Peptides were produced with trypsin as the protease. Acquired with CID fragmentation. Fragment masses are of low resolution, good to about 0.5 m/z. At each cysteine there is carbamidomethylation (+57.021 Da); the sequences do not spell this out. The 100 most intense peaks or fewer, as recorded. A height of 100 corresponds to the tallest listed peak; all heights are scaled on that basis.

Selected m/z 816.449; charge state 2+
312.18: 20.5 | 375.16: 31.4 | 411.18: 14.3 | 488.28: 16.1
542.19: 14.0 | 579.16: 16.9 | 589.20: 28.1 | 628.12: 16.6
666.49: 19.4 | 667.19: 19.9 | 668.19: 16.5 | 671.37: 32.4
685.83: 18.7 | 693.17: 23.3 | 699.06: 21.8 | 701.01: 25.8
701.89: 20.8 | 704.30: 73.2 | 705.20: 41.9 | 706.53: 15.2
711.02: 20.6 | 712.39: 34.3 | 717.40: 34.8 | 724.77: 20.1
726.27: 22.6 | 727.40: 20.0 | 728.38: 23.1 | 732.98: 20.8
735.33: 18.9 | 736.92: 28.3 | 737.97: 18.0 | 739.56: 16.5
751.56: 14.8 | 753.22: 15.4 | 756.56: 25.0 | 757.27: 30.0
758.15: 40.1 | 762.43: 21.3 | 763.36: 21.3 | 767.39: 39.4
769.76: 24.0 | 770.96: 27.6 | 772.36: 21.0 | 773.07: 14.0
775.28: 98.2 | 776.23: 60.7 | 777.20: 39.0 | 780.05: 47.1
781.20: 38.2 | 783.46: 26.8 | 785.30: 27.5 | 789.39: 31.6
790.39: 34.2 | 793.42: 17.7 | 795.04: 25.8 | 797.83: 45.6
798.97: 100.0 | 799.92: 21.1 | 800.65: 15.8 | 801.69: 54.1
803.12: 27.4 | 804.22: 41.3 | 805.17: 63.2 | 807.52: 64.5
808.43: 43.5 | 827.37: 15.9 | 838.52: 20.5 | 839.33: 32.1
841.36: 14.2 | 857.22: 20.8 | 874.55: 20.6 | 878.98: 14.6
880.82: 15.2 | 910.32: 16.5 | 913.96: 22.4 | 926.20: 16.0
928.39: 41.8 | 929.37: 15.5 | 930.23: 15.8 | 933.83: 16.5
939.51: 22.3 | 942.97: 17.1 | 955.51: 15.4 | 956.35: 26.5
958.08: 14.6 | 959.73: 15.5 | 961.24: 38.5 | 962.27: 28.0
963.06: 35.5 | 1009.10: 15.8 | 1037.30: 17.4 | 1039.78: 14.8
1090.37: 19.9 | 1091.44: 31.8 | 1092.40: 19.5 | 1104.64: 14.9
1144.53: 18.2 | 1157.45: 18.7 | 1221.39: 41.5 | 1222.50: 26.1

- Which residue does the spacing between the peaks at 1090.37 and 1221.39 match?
  A gap of 131.02 fits methionine (M), residue mass 131.04.

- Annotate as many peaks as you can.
  m/z 312.18: b3
m/z 375.16: y3
m/z 411.18: b4
m/z 488.28: y4
m/z 542.19: b5
m/z 589.20: y5
m/z 671.37: b6
m/z 704.30: y6
m/z 705.20: y6 isotope
m/z 717.40: y13(2+)
m/z 758.15: b7
m/z 775.28: y7
m/z 776.23: y7 isotope
m/z 807.52: prec-H2O(2+)
m/z 839.33: b8-H2O
m/z 874.55: y8
m/z 910.32: b9-H2O
m/z 928.39: b9
m/z 929.37: b9 isotope
m/z 961.24: y9
m/z 962.27: y9 isotope
m/z 1090.37: y10
m/z 1144.53: b11
m/z 1221.39: y11
m/z 1222.50: y11 isotope

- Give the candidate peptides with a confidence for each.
  VVLVMESVADTLVEK - 0.99

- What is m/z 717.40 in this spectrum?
  m/z 717.40 is due to y13(2+), that is, the last 13 residues (LVMESVADTLVEK), charge 2+.

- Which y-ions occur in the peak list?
  y3, y4, y5, y6, y7, y8, y9, y10, y11 and y13.